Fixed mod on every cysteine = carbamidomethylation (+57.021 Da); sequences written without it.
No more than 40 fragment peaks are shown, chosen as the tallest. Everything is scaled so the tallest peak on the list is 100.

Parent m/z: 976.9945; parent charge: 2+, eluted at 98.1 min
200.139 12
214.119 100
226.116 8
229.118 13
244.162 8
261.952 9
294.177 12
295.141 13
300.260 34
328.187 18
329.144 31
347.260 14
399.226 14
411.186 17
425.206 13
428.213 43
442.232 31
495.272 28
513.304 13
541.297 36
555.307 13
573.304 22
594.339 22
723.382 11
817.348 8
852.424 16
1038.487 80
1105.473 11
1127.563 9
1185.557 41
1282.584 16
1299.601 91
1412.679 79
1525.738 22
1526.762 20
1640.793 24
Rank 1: VNVDIINFGEEEVNTEK[Label:2H(4)]
Probability: 99%
Monoisotopic mass: 1951.9677 Da; Mass error: +3.5 ppm; Bond coverage: 11 of 16; Measured neutral mass: 1951.974 Da; Order taken from the database: V1-N2, G9-E10, N14-K17
Annotated peaks: b2 at 214.119, y11 at 1299.601, y9 at 1038.487, y12 at 1412.679, b4 at 428.213, y10 at 1185.557, b5 at 541.297, int(NVD) at 329.144, int(NVDI) at 442.232, y4 at 495.272, y14 at 1640.793, y5 at 594.339, int(VDI) at 328.187, b4-17 at 411.186, y7 at 852.424, a5 at 513.304, int(DI) at 229.118, y6 at 723.382

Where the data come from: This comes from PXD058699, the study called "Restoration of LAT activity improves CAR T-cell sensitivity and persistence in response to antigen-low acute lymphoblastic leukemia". The sample comes from Homo sapiens. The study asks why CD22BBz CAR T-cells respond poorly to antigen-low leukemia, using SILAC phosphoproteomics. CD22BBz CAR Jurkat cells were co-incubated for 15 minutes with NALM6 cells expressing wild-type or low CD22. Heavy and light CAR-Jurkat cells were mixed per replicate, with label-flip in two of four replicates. Sample details: strain: Jurkat (CD22BBz CAR clone) co-incubated with NALM6; material: cells; time: 15 min co-incubation; extract: phosphopeptides (TiO2 and Fe-NTA enrichment); fraction: high pH fraction 5. Digest: trypsin. Fragmentation by HCD; spectra measured on Q Exactive HF-X.